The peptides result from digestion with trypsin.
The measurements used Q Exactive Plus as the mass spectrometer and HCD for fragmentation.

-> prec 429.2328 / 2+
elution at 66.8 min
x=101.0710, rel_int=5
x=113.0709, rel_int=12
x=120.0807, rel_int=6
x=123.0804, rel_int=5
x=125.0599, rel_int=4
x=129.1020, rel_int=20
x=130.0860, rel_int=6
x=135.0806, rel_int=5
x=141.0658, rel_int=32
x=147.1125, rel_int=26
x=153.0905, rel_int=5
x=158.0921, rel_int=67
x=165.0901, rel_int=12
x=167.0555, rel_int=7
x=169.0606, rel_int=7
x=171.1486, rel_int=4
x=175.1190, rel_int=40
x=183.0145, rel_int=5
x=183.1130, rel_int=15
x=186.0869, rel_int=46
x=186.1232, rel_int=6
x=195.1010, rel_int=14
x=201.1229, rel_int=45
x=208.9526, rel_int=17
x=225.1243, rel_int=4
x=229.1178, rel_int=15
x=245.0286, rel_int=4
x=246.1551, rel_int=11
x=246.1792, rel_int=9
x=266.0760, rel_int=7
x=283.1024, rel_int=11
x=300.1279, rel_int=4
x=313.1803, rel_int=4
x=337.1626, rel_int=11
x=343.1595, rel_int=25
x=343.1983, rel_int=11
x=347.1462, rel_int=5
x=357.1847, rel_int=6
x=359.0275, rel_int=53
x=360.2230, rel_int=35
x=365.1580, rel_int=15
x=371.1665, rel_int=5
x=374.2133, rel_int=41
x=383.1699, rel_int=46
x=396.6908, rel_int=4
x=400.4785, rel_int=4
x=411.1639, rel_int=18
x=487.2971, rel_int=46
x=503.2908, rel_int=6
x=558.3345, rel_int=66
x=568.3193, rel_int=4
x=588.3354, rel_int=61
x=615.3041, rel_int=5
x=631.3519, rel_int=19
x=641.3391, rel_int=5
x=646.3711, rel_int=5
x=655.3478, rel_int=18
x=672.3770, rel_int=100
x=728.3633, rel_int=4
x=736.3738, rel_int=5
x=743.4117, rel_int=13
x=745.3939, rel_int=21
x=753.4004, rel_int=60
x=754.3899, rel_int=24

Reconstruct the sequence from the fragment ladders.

Taking the precursor at m/z 429.2328 with its charge of 2+, we get a neutral mass of 856.451 Da.

Take water plus a proton (19.018) as the start and read the y series from the C-terminus:
y1 175.1190: +156.1012 = R
y2 246.1551: +71.0361 = A
y3 374.2133: +128.0582 = Q
y4 487.2971: +113.0838 = L/I
y5 558.3345: +71.0374 = A
y6 672.3770: +114.0425 = N
y7 743.4117: +71.0347 = A
Spacing between the final y ion and MH+: 114.05 = N

b ions: N-terminus first, starting mass one proton (1.007):
b2 186.0869: +185.0796 = a gap (could be A + N, or G + Q, in either order)
b3 300.1279: +114.0410 = N
b4 371.1665: +71.0386 = A

The peptide assignment is NANAIQAR, for which the calculated mass is 856.452 Da. Note that the steps do not separate L from I.

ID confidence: firm
Explained peaks: 101.07 (Q immonium), 158.09 (a2), 169.06 (b2-NH3), 175.12 (y1), 186.09 (b2), 246.16 (y2), 283.10 (b3-NH3), 300.13 (b3), 357.18 (y3-NH3), 371.17 (b4), 374.21 (y3), 487.30 (y4), 558.33 (y5), 655.35 (y6-NH3), 672.38 (y6), 743.41 (y7)